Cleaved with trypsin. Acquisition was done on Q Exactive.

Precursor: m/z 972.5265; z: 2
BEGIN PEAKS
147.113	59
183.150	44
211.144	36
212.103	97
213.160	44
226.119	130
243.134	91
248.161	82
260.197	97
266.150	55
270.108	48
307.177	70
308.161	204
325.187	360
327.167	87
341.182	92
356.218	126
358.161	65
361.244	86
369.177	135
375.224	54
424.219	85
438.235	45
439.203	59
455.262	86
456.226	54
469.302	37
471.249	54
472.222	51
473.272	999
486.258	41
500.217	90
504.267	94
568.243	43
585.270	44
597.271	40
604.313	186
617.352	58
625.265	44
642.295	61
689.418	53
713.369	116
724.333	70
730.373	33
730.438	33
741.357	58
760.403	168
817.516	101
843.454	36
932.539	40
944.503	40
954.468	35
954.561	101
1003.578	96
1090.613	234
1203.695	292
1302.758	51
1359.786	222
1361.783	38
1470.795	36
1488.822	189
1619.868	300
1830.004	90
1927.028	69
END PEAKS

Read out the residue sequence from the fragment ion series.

At charge 2+, a precursor m/z of 972.5265 gives a neutral mass of 1943.038 Da.

The y ladder begins at 19.018 (water plus a proton) and is read from the C-terminus:
y1 147.113: +128.095 = K
y2 260.197: +113.084 = L/I
y3 361.244: +101.047 = T
y 689.418: +328.174 = an unread stretch
y 817.516: +128.098 = K
y 932.539: +115.023 = D
y 1003.578: +71.039 = A
y 1090.613: +87.035 = S
y 1203.695: +113.082 = L/I
y 1302.758: +99.063 = V
y 1359.786: +57.028 = G
y 1488.822: +129.036 = E
y 1619.868: +131.046 = M
y 1830.004: +210.136 = a gap that fits L/I + P (order open)
Remaining mass between the last y ion and MH+: 114.04 = N

Reading the b ions from the N-terminus, with a proton (1.007) as the start:
b2 212.103: +211.096 = a gap that fits N + P (order open)
b3 325.187: +113.084 = L/I
b4 456.226: +131.039 = M
b5 585.270: +129.044 = E
b6 642.295: +57.025 = G
b7 741.357: +99.062 = V

b 212.103 plus y 1830.004 differs from the neutral mass plus two protons by 97.05 = P

Result: NPLMEGVLSADK(328.174 Da)TLK, incomplete where a mass is shown. Leu and Ile weigh the same, so both are written L.

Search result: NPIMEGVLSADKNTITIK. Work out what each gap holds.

NTI accounts for the 328.174 gap (calc. 328.175).
Its calculated mass is 1943.040 Da, and the precursor gives 1943.038.

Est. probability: 0.99
Fragment assignments:
- b3+, 325.187
- y15+, 1619.868
- y11+, 1203.695
- y10+, 1090.613
- y13+, 1359.786
- b3-NH3+, 308.161
- y14+, 1488.822
- a7+, 713.369
- y7+, 817.516
- y2+, 260.197
- b2+, 212.103
- y9+, 1003.578
- y17+, 1830.004
- y3+, 361.244
- b7-NH3+, 724.333
- b3-H2O+, 307.177
- b6+, 642.295
- y1+, 147.113
- b4-NH3+, 439.203
- b7+, 741.357
- b4+, 456.226
- y6+, 689.418
- y12+, 1302.758
- b6-NH3+, 625.265
- int. PI-CO, 183.150
- b5+, 585.270
- int. VL, 213.160
- b5-NH3+, 568.243
- y8+, 932.539
- int. PI, 211.144